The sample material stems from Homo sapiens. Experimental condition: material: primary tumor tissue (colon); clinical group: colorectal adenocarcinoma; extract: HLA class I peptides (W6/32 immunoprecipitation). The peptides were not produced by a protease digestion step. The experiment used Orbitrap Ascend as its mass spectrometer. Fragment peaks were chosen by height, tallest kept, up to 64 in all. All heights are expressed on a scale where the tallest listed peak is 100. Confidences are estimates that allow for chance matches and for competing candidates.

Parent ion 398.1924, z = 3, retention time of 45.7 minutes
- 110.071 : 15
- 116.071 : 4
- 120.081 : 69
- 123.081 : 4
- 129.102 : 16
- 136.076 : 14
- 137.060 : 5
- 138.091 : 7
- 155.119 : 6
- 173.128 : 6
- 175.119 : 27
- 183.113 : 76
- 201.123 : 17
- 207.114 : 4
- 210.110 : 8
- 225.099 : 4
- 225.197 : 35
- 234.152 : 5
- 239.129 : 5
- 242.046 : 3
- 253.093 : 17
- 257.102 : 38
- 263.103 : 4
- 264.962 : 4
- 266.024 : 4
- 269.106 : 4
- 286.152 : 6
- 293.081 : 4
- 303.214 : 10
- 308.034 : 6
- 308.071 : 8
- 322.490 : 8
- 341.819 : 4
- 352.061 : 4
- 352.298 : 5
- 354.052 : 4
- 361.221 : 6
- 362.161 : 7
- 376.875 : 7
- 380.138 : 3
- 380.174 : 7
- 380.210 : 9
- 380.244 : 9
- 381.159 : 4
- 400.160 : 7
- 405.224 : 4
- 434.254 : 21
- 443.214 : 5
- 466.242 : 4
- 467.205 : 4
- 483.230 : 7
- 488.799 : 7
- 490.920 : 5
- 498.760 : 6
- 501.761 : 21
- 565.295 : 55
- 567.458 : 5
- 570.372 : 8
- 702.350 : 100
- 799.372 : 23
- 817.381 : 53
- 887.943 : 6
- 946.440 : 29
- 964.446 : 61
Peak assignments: 175.119 = y1, 303.214 = y2, 434.254 = y3, 565.295 = y4, 702.350 = y5, 817.381 = y6, 964.446 = y7, 799.372 = y6-H2O, 946.440 = y7-H2O, 201.123 = a2, 225.099 = internal DH-CO, 253.093 = internal DH, 263.103 = internal FD, 269.106 = internal HM, 400.160 = internal FDH, 110.071 = imm(H), 120.081 = imm(F)
Peptide candidates:
* EVFDHMMKR 0.99
Formula: C51H81N15O14S2
Precursor mass error: +2.1 ppm
Share of listed intensity explained: 55%
Bonds covered: 7 of 8
Observed mass: 1191.555 Da